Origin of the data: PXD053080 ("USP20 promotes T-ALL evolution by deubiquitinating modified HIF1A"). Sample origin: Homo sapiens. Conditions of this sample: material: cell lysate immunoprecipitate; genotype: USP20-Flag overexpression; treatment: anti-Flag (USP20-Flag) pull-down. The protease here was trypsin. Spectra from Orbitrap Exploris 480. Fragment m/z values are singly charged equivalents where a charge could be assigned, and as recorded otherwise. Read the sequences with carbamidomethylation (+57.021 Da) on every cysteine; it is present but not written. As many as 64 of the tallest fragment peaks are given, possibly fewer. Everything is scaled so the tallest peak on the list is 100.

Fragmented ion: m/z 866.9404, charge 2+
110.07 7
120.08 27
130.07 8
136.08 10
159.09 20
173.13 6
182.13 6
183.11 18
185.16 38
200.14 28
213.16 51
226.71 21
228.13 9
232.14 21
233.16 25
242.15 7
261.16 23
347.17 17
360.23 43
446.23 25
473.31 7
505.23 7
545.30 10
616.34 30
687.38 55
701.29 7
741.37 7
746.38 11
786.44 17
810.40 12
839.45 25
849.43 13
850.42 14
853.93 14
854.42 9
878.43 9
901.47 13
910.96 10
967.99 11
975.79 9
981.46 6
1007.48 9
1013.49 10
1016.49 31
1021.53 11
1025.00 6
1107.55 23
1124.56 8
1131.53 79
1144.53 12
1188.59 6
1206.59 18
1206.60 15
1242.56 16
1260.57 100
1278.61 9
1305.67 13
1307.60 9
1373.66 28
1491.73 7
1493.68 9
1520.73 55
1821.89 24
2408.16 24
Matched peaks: 120.08 [imm F]; 185.16 [a2]; 213.16 [b2]; 232.14 [y2]; 233.16 [internal-IF-CO]; 242.15 [internal-VAA]; 261.16 [internal-IF]; 347.17 [y3]; 360.23 [b3]; 446.23 [y4]; 473.31 [b4]; 505.23 [internal-FLED]; 545.30 [y5]; 616.34 [y6]; 687.38 [y7]; 786.44 [y8]; 901.47 [y9]; 1016.49 [y10]; 1131.53 [y11]; 1188.59 [b11]; 1242.56 [y12-H2O]; 1260.57 [y12]; 1373.66 [y13]; 1520.73 [y14]
Sequence: VIFLEDDDVAAVVDGR
Reliability: very high, 99%
Other possibilities: none
PTMs: none | Theoretical neutral mass: 1731.8679 Da | Share of listed intensity explained: 60% | Bonds covered: 13 of 15 | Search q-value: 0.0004 | From protein: Glutamine--fructose-6-phosphate aminotransferase [isomerizing] 1 (GFPT1, Q06210) | Order not shown by the fragments: V1-I2, G15-R16